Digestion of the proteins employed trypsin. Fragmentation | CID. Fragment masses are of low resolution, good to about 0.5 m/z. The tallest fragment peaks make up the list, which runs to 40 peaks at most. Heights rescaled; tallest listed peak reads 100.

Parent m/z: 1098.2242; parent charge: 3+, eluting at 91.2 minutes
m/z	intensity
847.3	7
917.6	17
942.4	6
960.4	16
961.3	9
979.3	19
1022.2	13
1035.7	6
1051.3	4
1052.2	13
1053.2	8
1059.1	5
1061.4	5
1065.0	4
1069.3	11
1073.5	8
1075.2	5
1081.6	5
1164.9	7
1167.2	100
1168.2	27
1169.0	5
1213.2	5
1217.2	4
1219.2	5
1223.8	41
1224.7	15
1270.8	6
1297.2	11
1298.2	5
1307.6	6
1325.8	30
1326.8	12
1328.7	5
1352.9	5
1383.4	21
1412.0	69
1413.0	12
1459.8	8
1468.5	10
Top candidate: DIEIGDGFLPVCSLGPGQVGHLNLGQDVSSLR, strong
PTMs: none; Formula: C143H230N40O47S; Precursor mass error: -1.5 ppm; Explained intensity: 66%; Precursor neutral mass: 3291.651 Da; Residues whose order the peaks leave open: D1-E3, P10-V11, C12-L14, G15-R32
Interpreted peaks: 1167.2 [y23^2], 1412.0 [y28^2], 1223.8 [y24^2], 1325.8 [y26^2], 1383.4 [y27^2], 979.3 [y29^3], 917.6 [y18^2], 960.4 [b9], 1297.2 [y25^2], 1069.3 [y21^2], 1468.5 [y29^2], 961.3 [b9 isotope], 1459.8 [b14 or b29^2], 847.3 [b8], 942.4 [b9-H2O], 1328.7 [b13-H2O]